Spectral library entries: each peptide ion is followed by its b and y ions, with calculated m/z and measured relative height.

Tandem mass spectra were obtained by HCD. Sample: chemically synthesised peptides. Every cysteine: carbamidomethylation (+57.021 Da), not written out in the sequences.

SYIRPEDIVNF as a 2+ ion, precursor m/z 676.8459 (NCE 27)
1) 166.086=60.0 <y1>
2) 251.103=6.0 <b2>
3) 280.129=44.0 <y2>
4) 379.198=3.0 <y3>
5) 431.209=4.0 <b7^2+>
6) 487.751=15.0 <b8^2+>
7) 520.288=9.0 <b4>
8) 537.285=9.0 <b9^2+>
9) 594.306=4.0 <b10^2+>
10) 746.383=5.0 <b6>
11) 861.410=48.0 <b7>
12) 974.494=80.0 <b8>
13) 989.505=4.0 <y8>
14) 1073.563=100.0 <b9>
15) 1102.589=2.0 <y9>
16) 1187.605=15.0 <b10>

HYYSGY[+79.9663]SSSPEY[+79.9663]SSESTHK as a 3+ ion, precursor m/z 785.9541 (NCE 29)
1) 147.113=1.0 <y1>
2) 284.172=2.0 <y2>
3) 301.130=7.0 <b2>
4) 426.142=2.0 <b6^2+>
5) 464.193=2.0 <b3>
6) 472.251=5.0 <y4>
7) 509.698=2.0 <y8^2+>
8) 608.246=2.0 <b5>
9) 622.745=100.0 <y10^2+>
10) 666.261=12.0 <y11^2+>
11) 688.326=3.0 <y6>
12) 775.358=7.0 <y7>
13) 851.276=6.0 <b6>
14) 938.308=4.0 <b7>
15) 946.835=1.0 <y16^2+>
16) 1018.388=10.0 <y8>
17) 1025.340=5.0 <b8>
18) 1028.366=2.0 <y17^2+>
19) 1112.372=18.0 <b9>
20) 1147.430=5.0 <y9>
21) 1244.483=12.0 <y10>

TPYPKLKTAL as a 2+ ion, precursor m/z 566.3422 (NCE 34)
1) 132.102=12.0 <y1>
2) 199.108=42.0 <b2>
3) 203.139=15.0 <y2>
4) 304.187=4.0 <y3>
5) 337.234=2.0 <y6^2+>
6) 362.171=24.0 <b3>
7) 385.760=30.0 <y7^2+>
8) 414.753=4.0 <b7^2+>
9) 432.282=15.0 <y4>
10) 465.276=8.0 <b8^2+>
11) 467.292=18.0 <y8^2+>
12) 500.795=13.0 <b9^2+>
13) 515.818=20.0 <y9^2+>
14) 545.366=14.0 <y5>
15) 587.319=2.0 <b5>
16) 673.461=14.0 <y6>
17) 700.403=5.0 <b6>
18) 770.513=100.0 <y7>
19) 828.498=9.0 <b7>
20) 929.545=2.0 <b8>
21) 933.577=23.0 <y8>
22) 1000.583=1.0 <b9>
23) 1030.630=2.0 <y9>

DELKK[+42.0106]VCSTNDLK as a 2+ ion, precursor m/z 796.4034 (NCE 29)
1) 147.113=24.0 <y1>
2) 245.077=52.0 <b2>
3) 260.197=56.0 <y2>
4) 358.161=16.0 <b3>
5) 375.224=8.0 <y3>
6) 486.256=9.0 <b4>
7) 489.267=9.0 <y4>
8) 553.779=2.0 <y9^2+>
9) 590.314=8.0 <y5>
10) 617.827=57.0 <y10^2+>
11) 656.361=47.0 <b5>
12) 666.809=15.0 <b11^2+>
13) 674.369=74.0 <y11^2+>
14) 677.346=21.0 <y6>
15) 723.351=2.0 <b12^2+>
16) 738.890=21.0 <y12^2+>
17) 755.430=38.0 <b6>
18) 837.377=66.0 <y7>
19) 915.460=13.0 <b7>
20) 936.445=85.0 <y8>
21) 1002.492=4.0 <b8>
22) 1103.540=2.0 <b9>
23) 1106.551=100.0 <y9>
24) 1217.583=6.0 <b10>
25) 1234.646=27.0 <y10>
26) 1332.610=35.0 <b11>
27) 1347.730=4.0 <y11>
28) 1445.694=7.0 <b12>

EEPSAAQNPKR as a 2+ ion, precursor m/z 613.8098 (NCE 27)
1) 175.119=2.0 <y1>
2) 259.092=5.0 <b2>
3) 400.267=2.0 <y3>
4) 484.767=100.0 <y9^2+>
5) 514.310=4.0 <y4>
6) 549.289=1.0 <y10^2+>
7) 642.368=3.0 <y5>
8) 713.405=5.0 <y6>
9) 784.442=4.0 <y7>
10) 871.474=2.0 <y8>
11) 968.527=15.0 <y9>

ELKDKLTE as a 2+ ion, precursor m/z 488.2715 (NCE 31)
1) 148.060=72.0 <y1>
2) 243.134=12.0 <b2>
3) 249.108=100.0 <y2>
4) 362.192=8.0 <y3>
5) 367.208=26.0 <y6^2+>
6) 371.229=5.0 <b3>
7) 414.745=19.0 <b7^2+>
8) 423.750=24.0 <y7^2+>
9) 486.256=8.0 <b4>
10) 490.287=14.0 <y4>
11) 605.314=48.0 <y5>
12) 614.351=12.0 <b5>
13) 727.435=10.0 <b6>
14) 733.409=87.0 <y6>
15) 828.483=8.0 <b7>
16) 846.493=6.0 <y7>

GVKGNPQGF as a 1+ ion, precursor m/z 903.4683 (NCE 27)
1) 342.214=2.0 <b4>
2) 351.166=3.0 <y3>
3) 448.219=100.0 <y4>
4) 456.257=78.0 <b5>
5) 553.309=13.0 <b6>
6) 562.262=12.0 <y5>
7) 619.283=6.0 <y6>
8) 681.368=31.0 <b7>
9) 747.378=43.0 <y7>
10) 846.447=3.0 <y8>

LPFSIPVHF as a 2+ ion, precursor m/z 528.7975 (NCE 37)
1) 166.086=2.0 <y1>
2) 211.144=18.0 <b2>
3) 303.145=100.0 <y2>
4) 358.213=2.0 <b3>
5) 402.214=5.0 <y3>
6) 445.245=13.0 <b4>
7) 472.255=14.0 <y8^2+>
8) 499.266=92.0 <y4>
9) 558.329=2.0 <b5>
10) 612.350=10.0 <y5>
11) 699.382=28.0 <y6>
12) 846.451=27.0 <y7>
13) 943.504=4.0 <y8>

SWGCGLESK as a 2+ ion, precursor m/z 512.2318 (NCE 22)
1) 234.145=5.0 <y2>
2) 274.119=55.0 <b2>
3) 331.140=3.0 <b3>
4) 363.187=3.0 <y3>
5) 468.716=10.0 <y8^2+>
6) 491.171=2.0 <b4>
7) 533.293=6.0 <y5>
8) 693.324=7.0 <y6>
9) 750.345=100.0 <y7>
10) 790.319=1.0 <b7>

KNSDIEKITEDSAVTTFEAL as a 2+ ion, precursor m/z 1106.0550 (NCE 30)
1) 132.102=33.0 <y1>
2) 203.139=23.0 <y2>
3) 243.145=21.0 <b2>
4) 330.177=10.0 <b3>
5) 445.204=59.0 <b4>
6) 558.288=58.0 <b5>
7) 580.298=20.0 <y5>
8) 637.317=14.0 <b11^2+>
9) 681.345=25.0 <y6>
10) 687.331=74.0 <b6>
11) 716.352=91.0 <b13^2+>
12) 765.886=97.0 <b14^2+>
13) 780.414=11.0 <y7>
14) 815.426=63.0 <b7>
15) 816.410=63.0 <b15^2+>
16) 866.934=60.0 <b16^2+>
17) 928.510=100.0 <b8>
18) 940.468=46.0 <b17^2+>
19) 1004.989=90.0 <b18^2+>
20) 1029.557=31.0 <b9>
21) 1040.508=80.0 <b19^2+>
22) 1158.600=41.0 <b10>
23) 1273.627=40.0 <b11>
24) 1360.659=11.0 <b12>
25) 1431.696=20.0 <b13>
26) 1530.765=28.0 <b14>